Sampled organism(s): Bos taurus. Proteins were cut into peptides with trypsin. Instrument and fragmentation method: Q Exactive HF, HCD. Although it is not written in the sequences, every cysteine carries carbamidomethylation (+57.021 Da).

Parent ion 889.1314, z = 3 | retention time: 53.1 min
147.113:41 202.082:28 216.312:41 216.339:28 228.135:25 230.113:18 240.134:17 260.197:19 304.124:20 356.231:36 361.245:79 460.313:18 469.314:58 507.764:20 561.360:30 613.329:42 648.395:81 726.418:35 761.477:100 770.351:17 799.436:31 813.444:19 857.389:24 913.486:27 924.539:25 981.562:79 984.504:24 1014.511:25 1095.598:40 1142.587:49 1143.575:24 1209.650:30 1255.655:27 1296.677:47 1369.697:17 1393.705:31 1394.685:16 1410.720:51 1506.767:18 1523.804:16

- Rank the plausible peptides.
  KQVLSNENTQLNSNNGYLSTVTIK [0.99]

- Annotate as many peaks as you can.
  147.113 -> y1, 202.082 -> int. SN, 228.135 -> int. QV, 230.113 -> int. TQ, 240.134 -> b2-NH3, 260.197 -> y2, 356.231 -> b3, 361.245 -> y3, 460.313 -> y4, 469.314 -> b4, 507.764 -> b9++, 561.360 -> y5, 648.395 -> y6, 761.477 -> y7, 799.436 -> b7, 913.486 -> b8, 924.539 -> y8, 981.562 -> y9, 1014.511 -> b9, 1095.598 -> y10, 1142.587 -> b10, 1209.650 -> y11, 1255.655 -> b11, 1296.677 -> y12, 1369.697 -> b12, 1393.705 -> y13-NH3, 1410.720 -> y13, 1506.767 -> y14-NH3, 1523.804 -> y14
Probably co-isolated: RLLDDISNGYDDSEEGGHTLGDSSYSYETTEK, charge 4, m/z 889.14; its peaks: 613.329 -> b5, 726.418 -> b6, 770.351 -> y6, 813.444 -> b7, 857.389 -> y7